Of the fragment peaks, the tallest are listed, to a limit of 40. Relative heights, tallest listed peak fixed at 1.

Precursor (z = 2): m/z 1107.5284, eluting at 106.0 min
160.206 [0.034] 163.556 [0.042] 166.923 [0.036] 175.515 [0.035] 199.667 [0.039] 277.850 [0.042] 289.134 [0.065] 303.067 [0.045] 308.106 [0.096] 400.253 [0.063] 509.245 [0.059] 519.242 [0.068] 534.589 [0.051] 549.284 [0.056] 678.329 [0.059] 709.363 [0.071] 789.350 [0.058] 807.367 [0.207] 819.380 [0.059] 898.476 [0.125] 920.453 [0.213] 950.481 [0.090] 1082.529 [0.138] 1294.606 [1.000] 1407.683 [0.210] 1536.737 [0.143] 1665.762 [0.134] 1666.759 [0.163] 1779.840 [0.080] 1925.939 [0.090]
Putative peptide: KC(cam)FIEEIPDETMVIGNYR
Assignment confidence: 90%
PTMs: carbamidomethylation on C2; Formula: C97H152N24O31S2; Theoretical neutral mass: 2213.0497 Da; Matched intensity: 77%; Bond coverage: 7 of 17; Neutral mass: 2213.042 Da; Order not fixed by the main ion series: K1-C2, F3-I4, P8-D9, E10-I14, G15-R18
Fragment assignments:
ion	m/z
b2	289.134
int C(cam)F	308.106
y4	509.245
int FIEE	519.242
b4	549.284
b5	678.329
b6-H2O	789.350
b6	807.367
b7	920.453
y9	1082.529
y11	1294.606
y12	1407.683
y13	1536.737
y14	1665.762
y14 M+1	1666.759
y16	1925.939

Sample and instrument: Organism(s): Homo sapiens. Conditions of this sample: material: retinal pigment epithelium, organelle-enriched fraction; clinical group: no AMD (Minnesota Grading System stage 1). enzyme=trypsin. These spectra were measured on Orbitrap Fusion Lumos.